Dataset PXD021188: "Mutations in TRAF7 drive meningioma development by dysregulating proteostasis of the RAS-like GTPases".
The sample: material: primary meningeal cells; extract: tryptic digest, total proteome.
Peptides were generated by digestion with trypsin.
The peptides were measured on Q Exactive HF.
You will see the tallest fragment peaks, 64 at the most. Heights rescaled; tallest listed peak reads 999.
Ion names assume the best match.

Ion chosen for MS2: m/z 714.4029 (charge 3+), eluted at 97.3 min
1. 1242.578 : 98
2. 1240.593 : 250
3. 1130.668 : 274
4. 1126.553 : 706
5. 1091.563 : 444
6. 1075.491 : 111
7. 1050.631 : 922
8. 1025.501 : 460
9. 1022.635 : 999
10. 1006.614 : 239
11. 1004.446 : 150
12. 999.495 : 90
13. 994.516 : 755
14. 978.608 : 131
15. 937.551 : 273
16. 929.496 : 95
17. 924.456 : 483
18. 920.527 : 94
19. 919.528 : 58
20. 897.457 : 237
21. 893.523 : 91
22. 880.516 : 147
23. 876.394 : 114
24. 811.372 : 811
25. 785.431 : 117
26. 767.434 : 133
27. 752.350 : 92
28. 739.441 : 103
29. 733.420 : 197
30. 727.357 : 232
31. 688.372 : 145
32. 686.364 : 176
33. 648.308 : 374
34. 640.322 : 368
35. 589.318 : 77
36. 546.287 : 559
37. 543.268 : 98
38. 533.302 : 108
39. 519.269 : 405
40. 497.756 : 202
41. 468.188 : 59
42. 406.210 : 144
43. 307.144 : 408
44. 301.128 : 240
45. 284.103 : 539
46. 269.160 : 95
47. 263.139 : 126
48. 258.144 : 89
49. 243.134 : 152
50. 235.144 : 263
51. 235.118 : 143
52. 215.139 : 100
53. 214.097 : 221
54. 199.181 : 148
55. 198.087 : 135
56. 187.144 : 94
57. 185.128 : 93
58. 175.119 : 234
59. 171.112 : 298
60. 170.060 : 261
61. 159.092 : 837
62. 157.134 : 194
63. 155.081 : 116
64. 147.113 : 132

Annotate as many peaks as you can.
147.113 -> y1 +K, 307.144 -> y2 +C[Carbamidomethyl], 406.210 -> y3 +V, 543.268 -> y4 +H, 640.322 -> y5 +P, 727.357 -> y6 +S, 897.457 -> y8 +GI, 994.516 -> y9 +P, 497.756 -> y9(2+), 1091.563 -> y10 +P, 546.287 -> y10(2+), 929.496 -> y17(2+), 171.112 -> b2 +VA, 739.441 -> b7, 937.551 -> b9 +PT, 1050.631 -> b10 +I, 919.528 -> b9-H2O, 920.527 -> b9-NH3, 1130.668 -> b11-NH3, 1022.635 -> a10, 258.144 -> GIS internal

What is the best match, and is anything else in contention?
VALEGLRPTIPPGISPHVC[Carbamidomethyl]K [confident]

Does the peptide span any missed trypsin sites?
None.

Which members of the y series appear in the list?
y1, y2, y3, y4, y5, y6, y8, y9, y10 and y17.